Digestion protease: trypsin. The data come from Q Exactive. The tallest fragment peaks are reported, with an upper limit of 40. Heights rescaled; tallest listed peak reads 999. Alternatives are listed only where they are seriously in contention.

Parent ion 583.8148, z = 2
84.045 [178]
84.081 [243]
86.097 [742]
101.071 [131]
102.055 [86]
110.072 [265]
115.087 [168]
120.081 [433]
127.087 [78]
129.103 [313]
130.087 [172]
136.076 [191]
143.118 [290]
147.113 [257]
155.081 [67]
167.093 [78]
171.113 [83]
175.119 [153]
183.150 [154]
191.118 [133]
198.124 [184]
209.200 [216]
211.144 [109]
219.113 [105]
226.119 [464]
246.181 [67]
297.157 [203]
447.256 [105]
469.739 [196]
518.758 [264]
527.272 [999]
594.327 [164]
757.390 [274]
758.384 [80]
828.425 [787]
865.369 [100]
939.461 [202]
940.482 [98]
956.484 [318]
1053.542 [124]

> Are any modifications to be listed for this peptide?
No, none to report.

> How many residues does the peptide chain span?
A total of 10 residues.

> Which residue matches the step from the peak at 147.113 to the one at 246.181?
Here the gap is 99.068, a match for valine (V) with its residue mass of 99.068.

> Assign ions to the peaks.
m/z 147.113: y1+
m/z 246.181: y2+
m/z 447.256: y4+
m/z 594.327: y5+
m/z 757.390: y6+
m/z 828.425: y7+
m/z 956.484: y8+
m/z 1053.542: y9+
m/z 527.272: y9++
m/z 211.144: b2+
m/z 129.103: y1-H2O+
m/z 130.087: y1-NH3+
m/z 939.461: y8-NH3+
m/z 469.739: y8-H2O++
m/z 518.758: y9-NH3++
m/z 183.150: a2+
m/z 198.124: internal-PQ-CO
m/z 226.119: internal-PQ
m/z 297.157: internal-PQA
m/z 84.045: immonium Q-NH3
m/z 84.081: immonium K-NH3
m/z 86.097: immonium L/I
m/z 101.071: immonium Q
m/z 120.081: immonium F
m/z 136.076: immonium Y

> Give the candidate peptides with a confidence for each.
IPQAYFNSVK
How sure: confident, 99%
Other possibilities: none

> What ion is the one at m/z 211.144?
The m/z 211.144 peak is b2+, meaning the first 2 residues (IP), charge 1+.

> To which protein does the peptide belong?
phenylalanine--tRNA ligase (TGGT1_234505, A0A125YPN5), residues 322 to 331.

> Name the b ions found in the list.
b2.